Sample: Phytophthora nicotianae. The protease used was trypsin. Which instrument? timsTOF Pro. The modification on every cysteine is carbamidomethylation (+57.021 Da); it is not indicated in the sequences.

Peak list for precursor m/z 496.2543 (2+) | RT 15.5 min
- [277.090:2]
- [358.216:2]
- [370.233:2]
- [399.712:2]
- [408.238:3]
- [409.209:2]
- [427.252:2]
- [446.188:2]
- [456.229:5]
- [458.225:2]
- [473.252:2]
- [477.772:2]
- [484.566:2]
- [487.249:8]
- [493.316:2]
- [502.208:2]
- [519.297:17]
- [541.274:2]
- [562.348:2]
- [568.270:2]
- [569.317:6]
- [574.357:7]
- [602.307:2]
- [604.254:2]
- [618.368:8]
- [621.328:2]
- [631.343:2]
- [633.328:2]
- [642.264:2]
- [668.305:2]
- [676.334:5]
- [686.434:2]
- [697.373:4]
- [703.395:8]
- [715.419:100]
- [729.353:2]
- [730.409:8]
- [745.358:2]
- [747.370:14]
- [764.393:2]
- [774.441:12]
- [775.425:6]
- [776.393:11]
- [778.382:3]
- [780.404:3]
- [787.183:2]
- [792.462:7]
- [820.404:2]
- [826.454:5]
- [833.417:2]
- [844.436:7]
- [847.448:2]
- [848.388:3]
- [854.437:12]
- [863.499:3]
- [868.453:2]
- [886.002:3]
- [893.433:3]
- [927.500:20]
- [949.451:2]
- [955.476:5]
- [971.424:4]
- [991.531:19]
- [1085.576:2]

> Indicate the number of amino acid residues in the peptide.
Peptide length = 8 residues.

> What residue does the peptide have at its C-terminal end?
It is lysine (K).

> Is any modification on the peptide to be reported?
Yes, the peptide has oxidation on M1.

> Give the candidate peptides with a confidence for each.
M(+15.99)EPVMQLK (probable)

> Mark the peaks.
mz,ion
715.419,y_6+
519.297,y_4+
487.249,p-H2O++
618.368,y_5+
569.317,internal PVMQL
456.229,internal PVMQ
826.454,y_7-H2O+
277.090,b_2+
409.209,b_4-CH4SO+
358.216,y_6++
604.254,b_5+